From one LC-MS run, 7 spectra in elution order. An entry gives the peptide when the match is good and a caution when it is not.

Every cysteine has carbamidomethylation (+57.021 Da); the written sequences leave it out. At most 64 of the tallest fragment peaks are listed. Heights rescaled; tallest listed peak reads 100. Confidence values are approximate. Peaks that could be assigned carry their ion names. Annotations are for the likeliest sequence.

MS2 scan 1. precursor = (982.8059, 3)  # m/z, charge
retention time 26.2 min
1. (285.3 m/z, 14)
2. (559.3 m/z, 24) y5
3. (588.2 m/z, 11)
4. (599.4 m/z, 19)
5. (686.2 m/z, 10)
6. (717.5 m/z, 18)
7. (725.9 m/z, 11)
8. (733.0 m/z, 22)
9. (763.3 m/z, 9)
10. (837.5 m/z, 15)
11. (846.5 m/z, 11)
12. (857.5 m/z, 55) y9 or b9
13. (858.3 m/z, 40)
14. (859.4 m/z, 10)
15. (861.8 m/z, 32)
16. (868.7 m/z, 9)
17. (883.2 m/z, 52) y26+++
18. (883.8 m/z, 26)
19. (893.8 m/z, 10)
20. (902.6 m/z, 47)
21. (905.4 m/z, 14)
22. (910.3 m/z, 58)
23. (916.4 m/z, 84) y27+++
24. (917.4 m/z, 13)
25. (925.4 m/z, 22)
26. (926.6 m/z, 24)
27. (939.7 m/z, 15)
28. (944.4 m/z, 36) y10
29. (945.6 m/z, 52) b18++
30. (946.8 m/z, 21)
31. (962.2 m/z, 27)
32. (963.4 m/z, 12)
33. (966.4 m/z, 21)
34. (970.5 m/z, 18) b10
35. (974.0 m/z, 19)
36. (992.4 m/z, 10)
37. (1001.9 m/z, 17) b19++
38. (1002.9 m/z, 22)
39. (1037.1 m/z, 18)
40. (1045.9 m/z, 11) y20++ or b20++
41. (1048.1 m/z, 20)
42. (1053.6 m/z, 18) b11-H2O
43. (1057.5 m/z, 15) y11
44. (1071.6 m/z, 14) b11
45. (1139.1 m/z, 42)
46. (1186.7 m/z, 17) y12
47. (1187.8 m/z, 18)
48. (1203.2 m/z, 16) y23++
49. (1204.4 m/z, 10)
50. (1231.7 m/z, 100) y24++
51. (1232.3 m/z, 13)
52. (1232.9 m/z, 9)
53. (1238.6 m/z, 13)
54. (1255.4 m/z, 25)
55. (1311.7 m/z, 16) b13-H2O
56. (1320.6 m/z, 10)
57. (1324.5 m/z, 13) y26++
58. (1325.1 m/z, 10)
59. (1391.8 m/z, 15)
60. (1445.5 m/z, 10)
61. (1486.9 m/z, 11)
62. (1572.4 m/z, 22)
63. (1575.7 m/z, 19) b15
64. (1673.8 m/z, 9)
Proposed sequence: AEVGKGESVITEEMN[Deamidated]GKELSPGSGPGETR (probable)
Share of listed intensity explained: 41% | Cleavages seen: 11 of 28 | Protein's organism: Rattus norvegicus | Observed mass: 2945.396 Da

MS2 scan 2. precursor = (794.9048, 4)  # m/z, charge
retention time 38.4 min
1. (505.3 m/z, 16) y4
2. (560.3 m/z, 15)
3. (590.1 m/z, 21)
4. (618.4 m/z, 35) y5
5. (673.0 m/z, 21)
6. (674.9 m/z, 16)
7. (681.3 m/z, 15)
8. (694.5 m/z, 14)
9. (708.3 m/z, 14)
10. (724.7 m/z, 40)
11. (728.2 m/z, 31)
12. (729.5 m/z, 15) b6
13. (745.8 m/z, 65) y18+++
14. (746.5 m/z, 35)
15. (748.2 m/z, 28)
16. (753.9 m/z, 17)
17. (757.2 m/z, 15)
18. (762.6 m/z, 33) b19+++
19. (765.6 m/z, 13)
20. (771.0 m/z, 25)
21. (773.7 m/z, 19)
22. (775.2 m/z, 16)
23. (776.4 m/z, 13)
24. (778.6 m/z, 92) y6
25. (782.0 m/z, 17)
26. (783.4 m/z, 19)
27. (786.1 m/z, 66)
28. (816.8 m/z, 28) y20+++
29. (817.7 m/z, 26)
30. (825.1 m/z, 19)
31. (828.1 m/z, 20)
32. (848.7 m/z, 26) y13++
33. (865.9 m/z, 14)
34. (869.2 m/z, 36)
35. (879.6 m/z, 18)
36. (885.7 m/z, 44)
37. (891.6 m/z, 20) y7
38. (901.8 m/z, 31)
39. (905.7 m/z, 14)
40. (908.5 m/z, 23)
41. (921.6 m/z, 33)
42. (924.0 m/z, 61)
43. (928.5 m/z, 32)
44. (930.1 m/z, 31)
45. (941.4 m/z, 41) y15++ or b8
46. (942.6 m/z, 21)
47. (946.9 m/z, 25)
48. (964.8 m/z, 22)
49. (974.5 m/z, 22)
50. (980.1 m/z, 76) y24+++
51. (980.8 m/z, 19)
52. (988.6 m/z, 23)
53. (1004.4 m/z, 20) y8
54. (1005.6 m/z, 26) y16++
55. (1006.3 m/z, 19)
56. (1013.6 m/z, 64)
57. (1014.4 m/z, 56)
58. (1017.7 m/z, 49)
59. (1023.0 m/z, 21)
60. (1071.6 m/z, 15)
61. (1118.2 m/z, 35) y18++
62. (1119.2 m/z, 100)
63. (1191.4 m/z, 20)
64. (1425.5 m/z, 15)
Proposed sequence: HTTIFEVLPQKADRDQYELLCLDNTR selected as M+1 (probable)
Share of listed intensity explained: 28% | Cleavages seen: 10 of 25 | Observed mass: 3175.590 Da (M+1 peak)

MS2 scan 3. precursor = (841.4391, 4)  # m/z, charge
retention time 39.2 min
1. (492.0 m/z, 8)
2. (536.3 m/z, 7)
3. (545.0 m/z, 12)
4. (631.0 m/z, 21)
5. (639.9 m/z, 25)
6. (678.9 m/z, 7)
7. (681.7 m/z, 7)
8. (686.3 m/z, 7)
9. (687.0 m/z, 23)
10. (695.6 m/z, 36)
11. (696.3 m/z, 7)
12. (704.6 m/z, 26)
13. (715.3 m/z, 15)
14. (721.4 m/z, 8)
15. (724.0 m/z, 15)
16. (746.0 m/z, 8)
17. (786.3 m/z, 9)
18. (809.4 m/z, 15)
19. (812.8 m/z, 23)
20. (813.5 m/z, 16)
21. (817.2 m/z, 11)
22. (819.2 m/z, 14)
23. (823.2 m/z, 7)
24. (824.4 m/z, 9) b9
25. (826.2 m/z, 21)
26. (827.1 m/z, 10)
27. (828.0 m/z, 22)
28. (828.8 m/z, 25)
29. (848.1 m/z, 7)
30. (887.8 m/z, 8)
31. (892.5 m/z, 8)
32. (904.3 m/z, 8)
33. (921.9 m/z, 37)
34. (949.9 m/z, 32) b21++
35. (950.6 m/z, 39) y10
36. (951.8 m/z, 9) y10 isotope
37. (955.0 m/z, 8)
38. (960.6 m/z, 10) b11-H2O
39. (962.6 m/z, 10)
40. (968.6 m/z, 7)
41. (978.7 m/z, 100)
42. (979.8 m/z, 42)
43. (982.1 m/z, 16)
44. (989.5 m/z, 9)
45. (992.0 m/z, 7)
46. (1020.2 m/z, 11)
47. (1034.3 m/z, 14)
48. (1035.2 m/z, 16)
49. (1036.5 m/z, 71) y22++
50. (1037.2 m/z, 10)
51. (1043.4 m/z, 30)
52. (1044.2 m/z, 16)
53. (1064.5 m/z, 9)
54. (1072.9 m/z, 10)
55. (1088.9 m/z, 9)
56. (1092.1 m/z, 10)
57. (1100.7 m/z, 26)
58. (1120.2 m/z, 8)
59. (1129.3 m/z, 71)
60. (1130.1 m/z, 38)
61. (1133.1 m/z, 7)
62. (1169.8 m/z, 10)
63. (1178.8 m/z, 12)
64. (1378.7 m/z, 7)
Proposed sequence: GLTGNPGVQGPEGKLGPLGAPGEDGR[Deamidated]PGPPGSIGIR (unlikely) or GLTGNPGVQ[Deamidated]GPEGKLGPLGAPGEDGRPGPPGSIGIR (unlikely)
The peaks do not settle the modification site.
Observed mass: 3361.727 Da

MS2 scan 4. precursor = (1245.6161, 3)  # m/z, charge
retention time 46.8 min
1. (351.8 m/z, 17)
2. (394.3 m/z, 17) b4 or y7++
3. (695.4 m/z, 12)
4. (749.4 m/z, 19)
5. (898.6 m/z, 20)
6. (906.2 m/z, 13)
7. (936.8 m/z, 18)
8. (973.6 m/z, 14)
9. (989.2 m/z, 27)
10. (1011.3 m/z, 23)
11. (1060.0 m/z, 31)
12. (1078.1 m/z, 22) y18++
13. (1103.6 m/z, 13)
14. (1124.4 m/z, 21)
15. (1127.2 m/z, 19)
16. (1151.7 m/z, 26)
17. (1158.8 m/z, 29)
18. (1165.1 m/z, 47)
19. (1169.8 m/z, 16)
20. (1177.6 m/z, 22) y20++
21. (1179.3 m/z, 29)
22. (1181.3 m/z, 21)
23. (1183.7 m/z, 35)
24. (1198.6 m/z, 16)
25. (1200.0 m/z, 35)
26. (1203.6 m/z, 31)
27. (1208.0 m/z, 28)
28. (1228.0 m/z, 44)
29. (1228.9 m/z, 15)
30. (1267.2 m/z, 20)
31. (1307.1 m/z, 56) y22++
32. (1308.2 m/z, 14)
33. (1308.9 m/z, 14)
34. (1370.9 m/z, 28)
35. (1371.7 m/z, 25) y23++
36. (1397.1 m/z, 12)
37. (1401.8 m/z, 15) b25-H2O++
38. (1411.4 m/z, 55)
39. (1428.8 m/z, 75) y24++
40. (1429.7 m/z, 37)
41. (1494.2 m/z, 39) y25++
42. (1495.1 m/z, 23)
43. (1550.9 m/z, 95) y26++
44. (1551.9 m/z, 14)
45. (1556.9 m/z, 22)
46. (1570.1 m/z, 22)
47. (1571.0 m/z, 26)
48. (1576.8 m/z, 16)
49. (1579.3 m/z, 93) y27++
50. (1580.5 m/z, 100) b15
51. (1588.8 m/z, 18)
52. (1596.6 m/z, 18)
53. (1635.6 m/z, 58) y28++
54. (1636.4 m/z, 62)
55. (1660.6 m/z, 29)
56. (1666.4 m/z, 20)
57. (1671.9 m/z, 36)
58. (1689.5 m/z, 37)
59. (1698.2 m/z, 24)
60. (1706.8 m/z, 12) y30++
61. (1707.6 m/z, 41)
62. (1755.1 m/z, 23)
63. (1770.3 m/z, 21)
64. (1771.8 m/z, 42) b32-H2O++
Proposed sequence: GHQAALGLMDEQ[Deamidated]EQAQLRQEQQSLEQEGLEALR (likely) or GHQAALGLMDEQEQ[Deamidated]AQLRQEQQSLEQEGLEALR (unlikely)
The peaks do not settle the modification site.
Observed mass: 3733.826 Da

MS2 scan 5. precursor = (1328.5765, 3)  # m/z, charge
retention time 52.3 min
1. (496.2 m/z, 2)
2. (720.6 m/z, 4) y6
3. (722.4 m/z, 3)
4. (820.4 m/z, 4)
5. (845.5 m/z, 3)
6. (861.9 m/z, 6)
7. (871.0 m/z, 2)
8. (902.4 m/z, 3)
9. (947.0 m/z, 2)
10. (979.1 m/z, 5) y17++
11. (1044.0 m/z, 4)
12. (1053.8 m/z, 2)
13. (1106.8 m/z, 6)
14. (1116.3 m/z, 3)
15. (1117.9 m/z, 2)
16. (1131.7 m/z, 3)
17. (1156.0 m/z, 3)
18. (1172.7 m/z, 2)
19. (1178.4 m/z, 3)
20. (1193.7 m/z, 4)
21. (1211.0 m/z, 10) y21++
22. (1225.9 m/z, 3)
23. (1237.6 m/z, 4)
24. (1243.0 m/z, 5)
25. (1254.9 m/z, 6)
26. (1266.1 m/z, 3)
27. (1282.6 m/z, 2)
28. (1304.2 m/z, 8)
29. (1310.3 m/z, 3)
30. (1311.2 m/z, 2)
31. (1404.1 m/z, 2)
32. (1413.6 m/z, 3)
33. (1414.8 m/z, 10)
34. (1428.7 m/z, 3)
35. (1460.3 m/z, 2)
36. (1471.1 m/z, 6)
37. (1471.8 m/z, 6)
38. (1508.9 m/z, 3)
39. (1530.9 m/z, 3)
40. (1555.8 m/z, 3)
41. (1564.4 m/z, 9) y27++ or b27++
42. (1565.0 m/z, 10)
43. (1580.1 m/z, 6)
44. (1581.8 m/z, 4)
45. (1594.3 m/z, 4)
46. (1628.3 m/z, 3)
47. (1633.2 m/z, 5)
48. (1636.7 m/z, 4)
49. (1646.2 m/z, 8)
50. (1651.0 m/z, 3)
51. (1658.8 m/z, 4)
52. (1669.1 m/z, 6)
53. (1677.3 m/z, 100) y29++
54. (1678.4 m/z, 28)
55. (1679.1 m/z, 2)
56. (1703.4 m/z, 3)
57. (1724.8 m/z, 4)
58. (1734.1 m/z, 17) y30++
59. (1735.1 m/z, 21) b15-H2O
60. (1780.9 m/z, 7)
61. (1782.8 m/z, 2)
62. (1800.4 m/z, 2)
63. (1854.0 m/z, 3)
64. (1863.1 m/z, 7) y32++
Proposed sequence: CVEELPEWN[Deamidated]FDGSSTFQSEGSNSDM[Oxidation]YLHPVAMFR (possible) or CVEELPEWN[Deamidated]FDGSSTFQSEGSNSDMYLHPVAM[Oxidation]FR (unlikely) or CVEELPEWNFDGSSTFQ[Deamidated]SEGSNSDM[Oxidation]YLHPVAMFR (unlikely) or CVEELPEWNFDGSSTFQSEGSN[Deamidated]SDM[Oxidation]YLHPVAMFR (unlikely)
The peaks do not settle the modification site.
Observed mass: 3982.708 Da

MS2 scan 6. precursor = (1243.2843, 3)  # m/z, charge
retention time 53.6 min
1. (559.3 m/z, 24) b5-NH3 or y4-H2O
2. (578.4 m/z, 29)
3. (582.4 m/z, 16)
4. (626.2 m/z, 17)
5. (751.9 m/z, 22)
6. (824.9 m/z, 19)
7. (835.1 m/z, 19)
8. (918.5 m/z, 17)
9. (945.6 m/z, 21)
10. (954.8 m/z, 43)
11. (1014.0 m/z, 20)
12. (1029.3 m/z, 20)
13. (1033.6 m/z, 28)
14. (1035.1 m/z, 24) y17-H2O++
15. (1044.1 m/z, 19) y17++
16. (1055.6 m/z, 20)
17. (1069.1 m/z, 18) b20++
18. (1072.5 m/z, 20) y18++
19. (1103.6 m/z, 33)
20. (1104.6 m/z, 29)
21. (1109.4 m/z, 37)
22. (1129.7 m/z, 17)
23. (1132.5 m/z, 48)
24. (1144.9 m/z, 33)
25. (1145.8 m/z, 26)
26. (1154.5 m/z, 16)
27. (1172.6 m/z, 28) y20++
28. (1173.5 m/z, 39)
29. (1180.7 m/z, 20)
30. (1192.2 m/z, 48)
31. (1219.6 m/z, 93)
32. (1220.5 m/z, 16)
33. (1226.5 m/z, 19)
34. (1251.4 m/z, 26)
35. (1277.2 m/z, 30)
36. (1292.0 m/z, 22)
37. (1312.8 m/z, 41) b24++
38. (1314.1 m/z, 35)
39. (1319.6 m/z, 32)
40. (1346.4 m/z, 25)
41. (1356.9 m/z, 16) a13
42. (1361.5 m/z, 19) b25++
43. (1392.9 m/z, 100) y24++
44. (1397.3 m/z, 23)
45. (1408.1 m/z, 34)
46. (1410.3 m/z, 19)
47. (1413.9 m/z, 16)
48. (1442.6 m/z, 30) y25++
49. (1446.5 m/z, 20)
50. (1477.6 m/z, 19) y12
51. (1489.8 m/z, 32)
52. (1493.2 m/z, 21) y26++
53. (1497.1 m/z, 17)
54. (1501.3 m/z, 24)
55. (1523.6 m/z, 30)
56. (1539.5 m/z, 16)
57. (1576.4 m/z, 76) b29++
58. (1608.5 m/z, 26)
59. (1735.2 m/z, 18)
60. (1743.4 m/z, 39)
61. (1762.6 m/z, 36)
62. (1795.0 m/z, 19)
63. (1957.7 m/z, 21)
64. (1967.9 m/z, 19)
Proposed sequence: KIGYNPATVPFVPISGWHGDNMLEPSPN[Deamidated]MPWFK (unlikely) or KIGYNPATVPFVPISGWHGDNMLEPSPNMPWFK selected as M+1 (unlikely) or KIGYNPATVPFVPISGWHGDN[Deamidated]MLEPSPNMPWFK (unlikely) or KIGYN[Deamidated]PATVPFVPISGWHGDNMLEPSPNMPWFK (unlikely)
Observed mass: 3726.831 Da

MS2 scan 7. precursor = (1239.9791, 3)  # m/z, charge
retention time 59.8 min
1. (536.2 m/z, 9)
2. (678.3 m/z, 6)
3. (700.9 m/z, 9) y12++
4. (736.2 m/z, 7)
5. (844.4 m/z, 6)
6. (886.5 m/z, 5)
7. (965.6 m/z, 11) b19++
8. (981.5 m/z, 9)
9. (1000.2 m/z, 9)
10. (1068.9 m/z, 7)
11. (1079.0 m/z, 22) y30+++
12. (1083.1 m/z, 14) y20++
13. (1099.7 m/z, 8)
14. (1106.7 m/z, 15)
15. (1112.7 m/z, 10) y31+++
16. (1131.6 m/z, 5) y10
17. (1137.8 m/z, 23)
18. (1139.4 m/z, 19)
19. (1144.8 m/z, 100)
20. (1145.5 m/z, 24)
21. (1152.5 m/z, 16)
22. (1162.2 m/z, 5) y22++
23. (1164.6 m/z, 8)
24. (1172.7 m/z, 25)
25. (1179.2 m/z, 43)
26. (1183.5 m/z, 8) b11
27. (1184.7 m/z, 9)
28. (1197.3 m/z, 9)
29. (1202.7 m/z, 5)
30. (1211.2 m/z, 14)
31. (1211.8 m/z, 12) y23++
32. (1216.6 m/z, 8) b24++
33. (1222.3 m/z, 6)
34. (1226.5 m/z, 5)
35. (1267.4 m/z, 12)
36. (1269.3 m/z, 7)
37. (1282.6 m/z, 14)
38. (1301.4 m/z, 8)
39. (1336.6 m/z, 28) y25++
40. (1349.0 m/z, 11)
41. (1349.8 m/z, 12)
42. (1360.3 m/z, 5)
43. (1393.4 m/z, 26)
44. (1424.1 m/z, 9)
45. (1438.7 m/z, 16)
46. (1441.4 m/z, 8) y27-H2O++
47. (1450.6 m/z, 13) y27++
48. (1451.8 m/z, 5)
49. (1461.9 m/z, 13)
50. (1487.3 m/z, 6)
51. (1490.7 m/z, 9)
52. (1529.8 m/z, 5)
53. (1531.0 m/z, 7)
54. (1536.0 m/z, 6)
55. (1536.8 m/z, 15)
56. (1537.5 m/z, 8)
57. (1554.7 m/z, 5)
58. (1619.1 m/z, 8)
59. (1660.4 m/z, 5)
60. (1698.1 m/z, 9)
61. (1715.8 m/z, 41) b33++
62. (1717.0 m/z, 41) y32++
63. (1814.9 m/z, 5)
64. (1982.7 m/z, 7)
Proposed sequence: LATPTYGDLNHLVSATMSGVTTSLRFPGQLN[Deamidated]ADLR (unlikely) or LATPTYGDLNHLVSATMSGVTTSLRFPGQ[Deamidated]LNADLR (unlikely)
The peaks do not settle the modification site.
Observed mass: 3716.915 Da

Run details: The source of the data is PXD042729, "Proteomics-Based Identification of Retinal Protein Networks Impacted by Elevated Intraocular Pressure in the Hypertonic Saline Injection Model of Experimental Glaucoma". The origin of the sample is Rattus norvegicus. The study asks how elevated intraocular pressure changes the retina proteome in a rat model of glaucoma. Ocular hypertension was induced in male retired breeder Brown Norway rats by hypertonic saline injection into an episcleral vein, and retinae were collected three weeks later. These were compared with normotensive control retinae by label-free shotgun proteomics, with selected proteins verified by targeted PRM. Conditions of this sample: strain: Brown Norway; material: retina. Digestion: trypsin. The instrument was LTQ Orbitrap Velos. Fragment tolerance: 0.5 m/z.